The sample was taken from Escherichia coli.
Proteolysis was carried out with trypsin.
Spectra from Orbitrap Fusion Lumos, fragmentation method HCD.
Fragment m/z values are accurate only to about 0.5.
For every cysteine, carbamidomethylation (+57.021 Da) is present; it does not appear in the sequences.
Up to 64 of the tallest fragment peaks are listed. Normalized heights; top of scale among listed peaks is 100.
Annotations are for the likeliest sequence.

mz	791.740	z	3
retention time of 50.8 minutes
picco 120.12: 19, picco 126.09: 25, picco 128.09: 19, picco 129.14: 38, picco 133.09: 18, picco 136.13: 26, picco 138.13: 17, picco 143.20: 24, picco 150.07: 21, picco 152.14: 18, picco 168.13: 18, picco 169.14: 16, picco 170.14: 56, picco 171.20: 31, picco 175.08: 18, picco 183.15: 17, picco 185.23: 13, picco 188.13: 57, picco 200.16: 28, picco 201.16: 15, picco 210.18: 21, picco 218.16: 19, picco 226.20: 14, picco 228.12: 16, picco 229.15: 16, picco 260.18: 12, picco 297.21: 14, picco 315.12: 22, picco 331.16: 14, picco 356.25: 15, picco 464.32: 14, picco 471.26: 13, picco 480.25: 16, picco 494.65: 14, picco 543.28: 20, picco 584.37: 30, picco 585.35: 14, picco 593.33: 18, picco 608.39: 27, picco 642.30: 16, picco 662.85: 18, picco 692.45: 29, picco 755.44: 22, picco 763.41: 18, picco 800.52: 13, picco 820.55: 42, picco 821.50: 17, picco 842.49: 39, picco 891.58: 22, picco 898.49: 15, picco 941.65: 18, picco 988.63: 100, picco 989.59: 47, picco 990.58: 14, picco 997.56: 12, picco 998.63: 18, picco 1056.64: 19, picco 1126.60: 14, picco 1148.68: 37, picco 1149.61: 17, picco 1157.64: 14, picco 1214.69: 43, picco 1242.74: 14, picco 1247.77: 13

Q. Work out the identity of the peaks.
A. 175.08 (y1 +R), 480.25 (y4 +FGT), 593.33 (y5 +I), 297.21 (y5++), 692.45 (y6 +V), 763.41 (y7 +A), 820.55 (y8 +G), 891.58 (y9 +A), 988.63 (y10 +P), 1148.68 (y11 +C), 1247.77 (y12 +V), 471.26 (b5), 584.37 (b6 +L), 898.49 (b9 +PGC), 997.56 (b10 +V), 1126.60 (b11 +E), 120.12 (immonium F), 585.35 (b6 M+1), 821.50 (y8 M+1), 989.59 (y10 M+1), 1149.61 (y11 M+1)

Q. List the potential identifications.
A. LDKGGLPGCVEVCPAGAVIFGTR
Match confidence: 0.99
Also possible: nothing close

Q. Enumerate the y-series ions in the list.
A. y1, y4, y5, y6, y7, y8, y9, y10, y11 and y12.

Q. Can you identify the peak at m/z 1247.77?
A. The m/z 1247.77 peak is y12, meaning the last 12 residues (VCPAGAVIFGTR), charge 1+.